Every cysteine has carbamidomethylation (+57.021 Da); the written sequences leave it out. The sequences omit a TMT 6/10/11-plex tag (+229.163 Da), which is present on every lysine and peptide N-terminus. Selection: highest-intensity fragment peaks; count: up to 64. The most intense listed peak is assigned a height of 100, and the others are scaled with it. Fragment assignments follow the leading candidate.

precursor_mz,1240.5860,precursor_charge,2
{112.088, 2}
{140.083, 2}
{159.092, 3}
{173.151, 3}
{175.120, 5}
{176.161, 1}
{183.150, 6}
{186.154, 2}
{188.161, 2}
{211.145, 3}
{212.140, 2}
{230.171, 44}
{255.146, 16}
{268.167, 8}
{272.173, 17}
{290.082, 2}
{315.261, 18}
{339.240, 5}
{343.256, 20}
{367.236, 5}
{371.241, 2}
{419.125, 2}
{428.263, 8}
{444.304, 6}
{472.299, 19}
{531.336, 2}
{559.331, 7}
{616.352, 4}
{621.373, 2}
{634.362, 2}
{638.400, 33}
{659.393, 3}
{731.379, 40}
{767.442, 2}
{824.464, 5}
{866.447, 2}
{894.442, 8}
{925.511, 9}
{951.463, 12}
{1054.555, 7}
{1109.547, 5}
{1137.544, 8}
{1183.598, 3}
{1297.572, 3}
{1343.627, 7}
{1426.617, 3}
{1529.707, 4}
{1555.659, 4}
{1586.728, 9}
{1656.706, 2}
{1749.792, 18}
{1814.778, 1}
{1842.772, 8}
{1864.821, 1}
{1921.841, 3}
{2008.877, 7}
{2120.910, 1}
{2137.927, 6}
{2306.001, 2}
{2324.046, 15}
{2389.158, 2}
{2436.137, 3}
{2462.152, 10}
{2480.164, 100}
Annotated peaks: y1 at 175.12; y2 at 272.17; y3 at 371.24; y4 at 428.26; y6 at 638.40; y7 at 767.44; y8 at 824.46; y9 at 925.51; y10 at 1054.56; y11 at 1183.60; y12 at 1343.63; y13 at 1529.71; y14 at 1586.73; y15 at 1749.79; y16 at 1864.82; y17 at 1921.84; y18 at 2008.88; y19 at 2137.93; b1 at 343.26; b2 at 472.30; b3 at 559.33; b4 at 616.35; b5 at 731.38; b6 at 894.44; b7 at 951.46; b8 at 1137.54; b9 at 1297.57; b10 at 1426.62; b11 at 1555.66; b12 at 1656.71; b14 at 1842.77; y2-NH3 at 255.15; y6-NH3 at 621.37; a1 at 315.26; a2 at 444.30; a3 at 531.34; a6 at 866.45; a8 at 1109.55; a14 at 1814.78; prec at 2480.16; internal-PI-CO at 183.15; internal-PI at 211.15; internal-PIG at 268.17; internal-CE at 290.08; internal-PIGV at 367.24; internal-CEE at 419.13; immonium R-NH3 at 112.09; immonium W at 159.09; whole tag at 230.17
Proposed sequence: IESGDYGWCEETGEPIGVPR
Certainty: 99%
Formula: C105[13C]4H163N26[15N]O37S
Calculated mass: 2479.1528 Da
Backbone bonds with an ion: 18 of 19

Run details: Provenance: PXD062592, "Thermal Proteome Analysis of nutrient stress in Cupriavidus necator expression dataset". Sample from Cupriavidus necator H16. Sample conditions: strain: H16; material: cells. Enzyme used for proteolysis: trypsin. The spectra were recorded on Q Exactive. Peaks come from MaxQuant's processed lists, in which most multiply charged fragments are given as 1+.